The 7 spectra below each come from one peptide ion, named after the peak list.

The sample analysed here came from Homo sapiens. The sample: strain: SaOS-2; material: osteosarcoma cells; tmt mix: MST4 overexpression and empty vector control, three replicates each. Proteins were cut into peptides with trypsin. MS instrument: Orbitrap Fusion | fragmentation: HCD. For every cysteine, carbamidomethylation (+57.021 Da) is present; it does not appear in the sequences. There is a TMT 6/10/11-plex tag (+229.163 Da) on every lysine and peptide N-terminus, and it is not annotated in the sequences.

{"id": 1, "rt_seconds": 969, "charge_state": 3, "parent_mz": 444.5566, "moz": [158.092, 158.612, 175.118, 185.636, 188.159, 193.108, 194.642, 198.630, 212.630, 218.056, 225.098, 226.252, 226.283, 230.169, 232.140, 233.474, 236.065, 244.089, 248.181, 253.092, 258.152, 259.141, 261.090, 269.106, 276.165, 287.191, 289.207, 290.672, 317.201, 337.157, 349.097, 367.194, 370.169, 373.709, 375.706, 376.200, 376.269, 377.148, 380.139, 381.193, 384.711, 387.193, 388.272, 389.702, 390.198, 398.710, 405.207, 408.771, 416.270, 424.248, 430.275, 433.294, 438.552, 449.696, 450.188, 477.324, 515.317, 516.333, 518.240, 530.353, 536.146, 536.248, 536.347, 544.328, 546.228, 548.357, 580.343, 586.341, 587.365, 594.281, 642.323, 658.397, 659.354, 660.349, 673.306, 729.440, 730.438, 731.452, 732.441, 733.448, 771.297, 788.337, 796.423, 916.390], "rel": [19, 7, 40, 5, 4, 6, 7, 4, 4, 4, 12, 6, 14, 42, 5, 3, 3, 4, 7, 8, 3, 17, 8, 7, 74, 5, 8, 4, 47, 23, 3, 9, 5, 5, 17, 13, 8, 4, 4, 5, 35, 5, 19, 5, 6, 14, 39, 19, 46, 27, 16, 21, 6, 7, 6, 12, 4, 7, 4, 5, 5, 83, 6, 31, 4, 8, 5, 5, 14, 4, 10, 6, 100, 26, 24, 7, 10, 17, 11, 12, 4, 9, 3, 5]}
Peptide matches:
#1 SVQDHMETR [almost certain]
Molecular formula: C51[13C]4H91N16[15N]O19S; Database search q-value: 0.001; Order not shown by the fragments: none
Assignments:
  158.092 y1-NH3
  175.118 y1
  225.098 internal-DH-CO
  230.169 whole tag
  253.092 internal-DH
  258.152 y2-H2O
  259.141 y2-NH3
  261.090 internal-ME
  269.106 internal-HM
  276.165 y2
  289.207 a1
  317.201 b1
  337.157 y5++
  387.193 y3-H2O
  388.272 a2
  389.702 b5-H2O++
  390.198 b5-NH3++
  398.710 b5++
  405.207 y3
  416.270 b2
  438.552 prec-H2O+++
  449.696 y7-H2O++
  450.188 y7-NH3++
  516.333 a3
  518.240 y4-H2O
  536.248 y4
  544.328 b3
  642.323 b4-NH3
  659.354 b4
  673.306 y5
  788.337 y6
  916.390 y7

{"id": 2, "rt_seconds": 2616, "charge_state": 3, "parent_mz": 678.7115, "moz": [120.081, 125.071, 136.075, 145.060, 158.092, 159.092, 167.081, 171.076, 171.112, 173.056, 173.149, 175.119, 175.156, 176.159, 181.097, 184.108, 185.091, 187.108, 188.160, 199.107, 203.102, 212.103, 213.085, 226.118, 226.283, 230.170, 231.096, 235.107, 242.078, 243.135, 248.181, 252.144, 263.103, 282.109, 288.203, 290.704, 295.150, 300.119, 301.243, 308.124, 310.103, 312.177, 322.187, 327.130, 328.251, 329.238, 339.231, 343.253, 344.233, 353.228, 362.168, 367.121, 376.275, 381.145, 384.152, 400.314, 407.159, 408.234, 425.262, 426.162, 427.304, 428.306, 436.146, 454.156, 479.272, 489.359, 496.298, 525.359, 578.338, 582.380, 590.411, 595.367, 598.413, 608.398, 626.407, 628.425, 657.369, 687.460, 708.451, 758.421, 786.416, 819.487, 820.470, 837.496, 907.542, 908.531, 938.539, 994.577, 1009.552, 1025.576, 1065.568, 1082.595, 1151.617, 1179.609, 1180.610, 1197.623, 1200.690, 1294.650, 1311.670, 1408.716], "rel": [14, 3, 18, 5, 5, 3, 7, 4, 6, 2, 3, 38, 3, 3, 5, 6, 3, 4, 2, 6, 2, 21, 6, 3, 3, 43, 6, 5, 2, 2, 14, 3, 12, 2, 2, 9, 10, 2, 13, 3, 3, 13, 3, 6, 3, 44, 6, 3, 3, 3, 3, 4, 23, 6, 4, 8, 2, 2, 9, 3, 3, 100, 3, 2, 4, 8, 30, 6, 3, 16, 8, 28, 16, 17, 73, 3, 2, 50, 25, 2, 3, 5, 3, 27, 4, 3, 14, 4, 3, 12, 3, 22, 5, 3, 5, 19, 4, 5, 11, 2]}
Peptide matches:
#1 VVPTPNN[Deamidated]GSTELVALHR [almost certain]
Molecular formula: C86[13C]4H149N24[15N]O28; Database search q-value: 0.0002; Order not shown by the fragments: none
Assignments:
  145.060 internal-GS
  158.092 y1-NH3
  171.112 internal-VA
  173.056 internal-N[Deamidated]G
  175.119 y1
  181.097 internal-PT-H2O
  184.108 internal-PN-CO
  199.107 internal-PT
  203.102 internal-TE-CO
  212.103 internal-PN
  213.085 internal-TE-H2O
  230.170 whole tag
  231.096 internal-TE
  243.135 internal-EL
  295.150 y2-NH3
  301.243 a1
  312.177 y2
  322.187 internal-ALH
  327.130 internal-PNN[Deamidated]
  329.238 b1
  384.152 internal-PNN[Deamidated]G
  400.314 a2
  408.234 y3-NH3
  425.262 y3
  428.306 b2
  479.272 y4-NH3
  496.298 y4
  525.359 b3
  578.338 y5-NH3
  595.367 y5
  598.413 a4
  608.398 b4-H2O
  626.407 b4
  708.451 y6
  819.487 b6-H2O
  820.470 b6-NH3
  837.496 b6
  938.539 y8
  1009.552 b8
  1025.576 y9
  1065.568 y10-NH3
  1082.595 y10
  1179.609 b10-H2O
  1180.610 b10-NH3
  1197.623 b10
  1311.670 y12
  1408.716 y13

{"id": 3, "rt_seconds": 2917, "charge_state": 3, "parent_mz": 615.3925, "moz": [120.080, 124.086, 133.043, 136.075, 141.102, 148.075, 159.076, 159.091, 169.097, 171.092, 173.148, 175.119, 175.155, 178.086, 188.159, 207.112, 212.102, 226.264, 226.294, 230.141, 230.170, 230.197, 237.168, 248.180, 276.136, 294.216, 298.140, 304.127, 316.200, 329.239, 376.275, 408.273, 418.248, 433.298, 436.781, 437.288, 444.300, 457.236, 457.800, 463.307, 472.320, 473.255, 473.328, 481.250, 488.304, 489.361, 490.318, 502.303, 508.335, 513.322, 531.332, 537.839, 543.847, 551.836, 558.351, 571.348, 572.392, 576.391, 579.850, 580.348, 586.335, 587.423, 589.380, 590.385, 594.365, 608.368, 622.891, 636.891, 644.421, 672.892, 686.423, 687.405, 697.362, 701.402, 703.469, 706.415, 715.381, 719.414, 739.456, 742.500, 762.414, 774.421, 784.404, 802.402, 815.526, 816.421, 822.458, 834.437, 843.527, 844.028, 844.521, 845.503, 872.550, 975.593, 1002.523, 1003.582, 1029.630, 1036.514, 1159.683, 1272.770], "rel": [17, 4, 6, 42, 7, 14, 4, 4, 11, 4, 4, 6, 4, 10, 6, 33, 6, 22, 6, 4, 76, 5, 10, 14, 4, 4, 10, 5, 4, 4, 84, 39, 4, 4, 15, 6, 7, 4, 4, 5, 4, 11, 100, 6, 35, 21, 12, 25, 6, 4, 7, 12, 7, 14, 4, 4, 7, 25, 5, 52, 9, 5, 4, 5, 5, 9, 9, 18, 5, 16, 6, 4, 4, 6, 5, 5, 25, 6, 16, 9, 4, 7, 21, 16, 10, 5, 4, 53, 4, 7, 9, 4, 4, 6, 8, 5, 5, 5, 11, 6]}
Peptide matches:
#1 KIN[Deamidated]GMVGLVPK [almost certain]
Molecular formula: C76[13C]12H153N16[15N]3O20S; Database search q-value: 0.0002; Order not shown by the fragments: I2-N3
Assignments:
  230.170 whole tag
  237.168 y2++
  294.216 b1++
  376.275 y1
  408.273 b3++
  436.781 b4++
  473.328 y2
  502.303 b5++
  551.836 b6++
  571.348 b7-H2O++
  572.392 y3
  580.348 b7++
  587.423 b1
  636.891 b8++
  686.423 b9++
  742.500 y5
  815.526 b3
  872.550 b4
  1003.582 b5
  1029.630 y8
  1159.683 b7
  1272.770 b8

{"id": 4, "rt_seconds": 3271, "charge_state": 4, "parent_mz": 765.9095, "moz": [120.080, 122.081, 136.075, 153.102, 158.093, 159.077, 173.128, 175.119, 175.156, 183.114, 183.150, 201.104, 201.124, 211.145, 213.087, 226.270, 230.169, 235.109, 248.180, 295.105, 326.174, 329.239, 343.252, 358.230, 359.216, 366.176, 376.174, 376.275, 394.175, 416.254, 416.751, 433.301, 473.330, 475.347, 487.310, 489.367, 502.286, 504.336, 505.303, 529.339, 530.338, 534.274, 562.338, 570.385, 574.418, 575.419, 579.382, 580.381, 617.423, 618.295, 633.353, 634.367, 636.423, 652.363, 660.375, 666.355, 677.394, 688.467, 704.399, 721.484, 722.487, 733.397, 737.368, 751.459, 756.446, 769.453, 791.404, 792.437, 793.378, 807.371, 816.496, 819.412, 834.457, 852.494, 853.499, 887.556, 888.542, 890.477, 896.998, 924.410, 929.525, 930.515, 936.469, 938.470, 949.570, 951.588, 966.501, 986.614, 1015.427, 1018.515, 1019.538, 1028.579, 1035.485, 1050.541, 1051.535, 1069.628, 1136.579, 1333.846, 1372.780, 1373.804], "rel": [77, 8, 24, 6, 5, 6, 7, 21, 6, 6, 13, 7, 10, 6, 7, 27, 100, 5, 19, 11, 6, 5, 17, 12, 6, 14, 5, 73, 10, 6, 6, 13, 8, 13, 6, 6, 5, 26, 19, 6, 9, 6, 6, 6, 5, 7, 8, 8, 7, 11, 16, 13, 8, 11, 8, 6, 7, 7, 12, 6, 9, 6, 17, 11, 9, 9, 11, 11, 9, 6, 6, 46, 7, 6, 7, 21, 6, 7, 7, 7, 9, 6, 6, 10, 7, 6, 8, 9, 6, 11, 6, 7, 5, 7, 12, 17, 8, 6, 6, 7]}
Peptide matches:
#1 QFQADFTSLSDQEPLHVAQALQK with an M+1 precursor [almost certain]
Molecular formula: C131[13C]8H217N33[15N]2O42; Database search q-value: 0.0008; Order not shown by the fragments: T7-L9, S10-L15, A18-Q19
Assignments:
  120.080 imm(F)
  230.169 whole tag
  358.230 b1
  376.275 y1
  487.310 y2-NH3
  504.336 y2
  505.303 b2
  562.338 y8++
  617.423 y3
  633.353 b3
  688.467 y4
  704.399 b4
  819.412 b5
  887.556 y6
  896.998 y14++
  966.501 b6
  986.614 y7
  1136.579 b8-H2O

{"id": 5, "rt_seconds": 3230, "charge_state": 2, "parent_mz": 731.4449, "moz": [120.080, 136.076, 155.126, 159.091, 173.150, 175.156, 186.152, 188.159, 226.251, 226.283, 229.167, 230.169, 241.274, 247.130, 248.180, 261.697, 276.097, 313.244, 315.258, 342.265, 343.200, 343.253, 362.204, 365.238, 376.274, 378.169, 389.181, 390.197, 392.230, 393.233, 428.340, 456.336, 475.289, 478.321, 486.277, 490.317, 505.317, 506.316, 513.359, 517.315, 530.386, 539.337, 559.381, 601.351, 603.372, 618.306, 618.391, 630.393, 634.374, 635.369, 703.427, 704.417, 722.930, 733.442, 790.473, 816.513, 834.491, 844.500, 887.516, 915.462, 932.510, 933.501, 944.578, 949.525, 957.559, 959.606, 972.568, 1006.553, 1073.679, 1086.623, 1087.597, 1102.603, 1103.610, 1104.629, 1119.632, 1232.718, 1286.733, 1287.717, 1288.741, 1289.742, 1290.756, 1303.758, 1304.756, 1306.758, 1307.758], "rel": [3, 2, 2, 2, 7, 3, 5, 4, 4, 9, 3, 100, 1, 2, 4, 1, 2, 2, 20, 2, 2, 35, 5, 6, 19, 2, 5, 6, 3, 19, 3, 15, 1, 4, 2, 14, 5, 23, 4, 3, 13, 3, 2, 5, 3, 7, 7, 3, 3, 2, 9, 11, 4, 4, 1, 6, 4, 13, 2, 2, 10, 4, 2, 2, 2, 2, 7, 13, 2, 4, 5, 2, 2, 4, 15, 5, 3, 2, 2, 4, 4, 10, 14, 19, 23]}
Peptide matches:
#1 LLGW[Dioxidation]IQNK [highly likely]
Molecular formula: C62[13C]8H114N14[15N]2O17; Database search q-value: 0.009; Order not shown by the fragments: W4-Q6
Assignments:
  159.091 imm(W)
  230.169 whole tag
  315.258 a1
  343.253 b1
  376.274 y1
  389.181 internal-LGW[Dioxidation]
  428.340 a2
  456.336 b2
  490.317 y2
  513.359 b3
  601.351 y3-NH3
  722.930 prec-NH3++
  944.578 a6
  949.525 y5
  972.568 b6
  1006.553 y6
  1102.603 y7-NH3
  1103.610 y7-NH3 isotope
  1119.632 y7

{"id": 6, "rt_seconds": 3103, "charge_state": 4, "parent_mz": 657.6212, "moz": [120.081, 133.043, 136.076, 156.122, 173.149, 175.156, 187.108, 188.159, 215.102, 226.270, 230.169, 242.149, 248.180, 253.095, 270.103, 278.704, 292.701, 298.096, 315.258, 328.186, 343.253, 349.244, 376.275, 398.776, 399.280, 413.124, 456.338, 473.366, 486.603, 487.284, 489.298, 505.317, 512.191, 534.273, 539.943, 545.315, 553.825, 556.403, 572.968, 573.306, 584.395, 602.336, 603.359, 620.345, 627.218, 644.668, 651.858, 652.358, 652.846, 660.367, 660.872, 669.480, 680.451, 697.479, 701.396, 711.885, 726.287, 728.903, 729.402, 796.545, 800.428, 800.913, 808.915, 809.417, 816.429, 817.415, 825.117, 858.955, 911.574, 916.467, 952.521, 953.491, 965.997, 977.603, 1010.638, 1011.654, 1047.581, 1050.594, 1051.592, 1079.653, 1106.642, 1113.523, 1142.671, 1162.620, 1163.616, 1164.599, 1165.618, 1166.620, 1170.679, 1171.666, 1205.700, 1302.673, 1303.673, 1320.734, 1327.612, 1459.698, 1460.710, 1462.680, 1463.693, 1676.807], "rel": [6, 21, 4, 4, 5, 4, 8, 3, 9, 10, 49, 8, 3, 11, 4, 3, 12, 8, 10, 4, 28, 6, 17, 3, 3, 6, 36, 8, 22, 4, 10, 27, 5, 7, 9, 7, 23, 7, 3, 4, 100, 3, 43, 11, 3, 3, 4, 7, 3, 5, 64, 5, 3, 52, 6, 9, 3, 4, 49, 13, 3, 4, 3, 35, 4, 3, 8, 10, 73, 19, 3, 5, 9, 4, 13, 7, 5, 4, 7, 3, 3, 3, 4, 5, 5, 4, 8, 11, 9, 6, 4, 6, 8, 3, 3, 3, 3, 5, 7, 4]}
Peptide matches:
#1 ILQIVDVCHDVEKDEK [almost certain]
Molecular formula: C107[13C]12H198N25[15N]3O35S; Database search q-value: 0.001; Order not shown by the fragments: none
Assignments:
  133.043 imm(C(cam))
  187.108 internal-VD-CO
  215.102 internal-VD
  230.169 whole tag
  242.149 internal-LQ
  253.095 internal-HD
  270.103 internal-CH-CO
  298.096 internal-CH
  315.258 a1
  328.186 internal-IVD
  343.253 b1
  376.275 y1
  413.124 internal-CHD
  456.338 b2
  486.603 y8+++
  505.317 y2
  512.191 internal-DVCH
  539.943 y9+++
  545.315 y5-NH3++
  553.825 y5++
  556.403 a3
  572.968 y10+++
  573.306 y10+++ isotope
  584.395 b3
  602.336 y3-H2O
  603.359 y6++
  620.345 y3
  652.358 y7-NH3++
  660.872 y7++
  669.480 a4
  680.451 b4-NH3
  697.479 b4
  701.396 internal-DVEK
  711.885 b10++
  729.402 y8++
  796.545 b5
  809.417 y9++
  858.955 y10++
  911.574 b6
  916.467 y11++
  965.997 y12++
  977.603 y4
  1010.638 b7
  1106.642 y5
  1142.671 a8
  1170.679 b8
  1205.700 y6
  1320.734 y7

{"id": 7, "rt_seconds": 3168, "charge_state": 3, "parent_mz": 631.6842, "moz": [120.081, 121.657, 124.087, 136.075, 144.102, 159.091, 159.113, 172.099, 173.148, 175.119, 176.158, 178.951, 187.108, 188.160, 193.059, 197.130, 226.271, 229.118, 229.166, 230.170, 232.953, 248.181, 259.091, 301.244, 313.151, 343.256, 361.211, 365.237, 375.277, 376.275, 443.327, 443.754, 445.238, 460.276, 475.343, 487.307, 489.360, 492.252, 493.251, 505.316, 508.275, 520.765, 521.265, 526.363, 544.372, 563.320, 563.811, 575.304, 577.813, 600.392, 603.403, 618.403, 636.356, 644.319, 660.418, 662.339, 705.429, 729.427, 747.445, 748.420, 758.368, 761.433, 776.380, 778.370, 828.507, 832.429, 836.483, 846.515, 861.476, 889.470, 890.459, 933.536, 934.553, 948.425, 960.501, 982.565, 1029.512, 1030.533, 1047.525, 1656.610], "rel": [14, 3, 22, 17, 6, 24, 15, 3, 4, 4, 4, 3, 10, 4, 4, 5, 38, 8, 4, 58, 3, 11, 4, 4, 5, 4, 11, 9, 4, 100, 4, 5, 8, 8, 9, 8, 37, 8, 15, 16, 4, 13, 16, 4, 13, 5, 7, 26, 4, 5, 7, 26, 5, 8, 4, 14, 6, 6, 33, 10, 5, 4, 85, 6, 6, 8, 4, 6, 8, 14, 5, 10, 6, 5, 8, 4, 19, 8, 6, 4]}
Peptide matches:
#1 MVN[Deamidated]SNLASVEELK [almost certain]
Molecular formula: C76[13C]8H143N17[15N]2O27S; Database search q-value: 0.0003; Order not shown by the fragments: none
Assignments:
  159.113 internal-SV-CO
  187.108 internal-SV
  229.118 internal-VE
  230.170 whole tag
  259.091 internal-EE
  361.211 b1
  376.275 y1
  460.276 b2
  489.360 y2
  575.304 b3
  600.392 y3-H2O
  618.403 y3
  644.319 b4-H2O
  662.339 b4
  729.427 y4-H2O
  747.445 y4
  758.368 b5-H2O
  776.380 b5
  828.507 y5-H2O
  846.515 y5
  889.470 b6
  933.536 y6
  960.501 b7
  1029.512 b8-H2O
  1047.525 b8